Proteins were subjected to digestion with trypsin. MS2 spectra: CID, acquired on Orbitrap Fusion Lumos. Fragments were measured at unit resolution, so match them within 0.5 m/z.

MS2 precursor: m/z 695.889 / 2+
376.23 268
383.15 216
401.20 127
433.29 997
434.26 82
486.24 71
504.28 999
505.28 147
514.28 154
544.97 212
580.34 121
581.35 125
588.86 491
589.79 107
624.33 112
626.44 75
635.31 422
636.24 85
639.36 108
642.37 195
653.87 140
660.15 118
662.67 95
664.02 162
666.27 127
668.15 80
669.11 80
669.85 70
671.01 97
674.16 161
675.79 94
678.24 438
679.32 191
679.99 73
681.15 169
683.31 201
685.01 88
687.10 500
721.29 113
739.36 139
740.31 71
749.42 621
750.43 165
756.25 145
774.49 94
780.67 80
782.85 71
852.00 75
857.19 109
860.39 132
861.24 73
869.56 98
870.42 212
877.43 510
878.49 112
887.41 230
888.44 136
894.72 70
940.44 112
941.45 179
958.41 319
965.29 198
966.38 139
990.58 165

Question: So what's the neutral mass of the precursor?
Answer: Result 1389.763 Da; calc: (m/z − 1.00728) × 2.

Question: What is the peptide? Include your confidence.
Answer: LTWLQNMAGK[TMT6plex] (0.99)

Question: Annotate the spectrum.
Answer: 376.23 y1, 433.29 y2, 504.28 y3, 635.31 y4, 749.42 y5, 877.43 y6, 990.58 y7, 588.86 y8^2, 639.36 y9^2, 401.20 b3, 514.28 b4, 642.37 b5, 887.41 b7, 958.41 b8, 860.39 y6-NH3, 383.15 b3-H2O, 624.33 b5-H2O, 739.36 b6-NH3, 870.42 b7-NH3, 940.44 b8-H2O, 941.45 b8-NH3, 687.10 precursor-H2O^2, 434.26 y2 M+1, 505.28 y3 M+1, 636.24 y4 M+1, 740.31 b6-NH3 M+1, 750.43 y5 M+1, 861.24 y6-NH3 M+1, 878.49 y6 M+1, 888.44 b7 M+1

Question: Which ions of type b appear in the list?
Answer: b3, b4, b5, b7 and b8.

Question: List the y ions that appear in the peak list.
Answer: y1, y2, y3, y4, y5, y6, y7, y8 and y9.

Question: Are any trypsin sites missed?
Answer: No site was missed.